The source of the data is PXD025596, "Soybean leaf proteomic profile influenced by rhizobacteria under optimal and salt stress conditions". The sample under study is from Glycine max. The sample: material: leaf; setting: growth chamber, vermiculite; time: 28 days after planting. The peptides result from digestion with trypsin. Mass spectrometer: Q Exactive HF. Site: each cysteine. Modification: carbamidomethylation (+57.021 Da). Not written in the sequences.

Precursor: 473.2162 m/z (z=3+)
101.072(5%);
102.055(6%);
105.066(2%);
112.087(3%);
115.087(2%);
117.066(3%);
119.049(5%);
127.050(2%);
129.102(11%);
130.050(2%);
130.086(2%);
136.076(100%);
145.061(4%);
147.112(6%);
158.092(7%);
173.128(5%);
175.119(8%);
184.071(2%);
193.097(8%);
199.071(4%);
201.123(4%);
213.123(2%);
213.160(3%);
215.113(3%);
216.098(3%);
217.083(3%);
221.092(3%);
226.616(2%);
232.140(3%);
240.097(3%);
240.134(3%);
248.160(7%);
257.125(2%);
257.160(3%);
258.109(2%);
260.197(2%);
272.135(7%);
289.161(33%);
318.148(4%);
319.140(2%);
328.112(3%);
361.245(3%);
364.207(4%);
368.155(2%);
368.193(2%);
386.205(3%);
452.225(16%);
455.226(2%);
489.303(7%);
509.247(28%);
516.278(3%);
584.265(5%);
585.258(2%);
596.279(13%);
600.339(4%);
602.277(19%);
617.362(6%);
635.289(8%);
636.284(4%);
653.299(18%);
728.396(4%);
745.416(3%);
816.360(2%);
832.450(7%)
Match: KQESEYGSGYGGR, very strong, 99%
Explained intensity: 75%; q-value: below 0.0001; Neutral mass: 1416.627 Da; Residues the ladder does not order: K1-Q2, S4-E5
Identified fragments: 101.072 immonium Q; 102.055 immonium E; 112.087 immonium R-NH3; 117.066 int. GS-CO; 127.050 int. GS-H2O; 136.076 immonium Y; 145.061 int. GS; 158.092 y1-NH3; 175.119 y1; 193.097 int. YG-CO; 199.071 int. ES-H2O; 215.113 y2-NH3; 217.083 int. ES; 221.092 int. YG; 226.616 y4 2+; 232.140 y2; 240.097 int. QE-H2O; 240.134 b2-NH3; 257.160 b2; 258.109 int. QE; 272.135 y3-NH3; 289.161 y3; 318.148 y7-H2O 2+; 368.193 b3-H2O; 386.205 b3; 452.225 y4; 455.226 b4-H2O; 509.247 y5; 584.265 b5-H2O; 596.279 y6; 602.277 b5; 635.289 y7-H2O; 653.299 y7; 816.360 y8